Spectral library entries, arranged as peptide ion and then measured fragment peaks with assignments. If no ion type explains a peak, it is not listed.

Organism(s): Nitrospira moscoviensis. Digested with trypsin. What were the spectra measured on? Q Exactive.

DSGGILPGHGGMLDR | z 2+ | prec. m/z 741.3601
> 939.443|100 y9
> 317.107|64 b4
> 402.196|30 a5
> 470.223|25 y9++
> 175.118|23 y1
> 648.306|21 y6
> 430.191|21 b5
> 393.186|19 y7++
> 1052.510|17 y10
> 110.071|17 imm(H)
> 299.094|14 b4-H2O
> 384.184|12 y7-H2O++
> 315.166|10 internal-SGGI
> 203.063|9 b2
Conf.: secure, 99%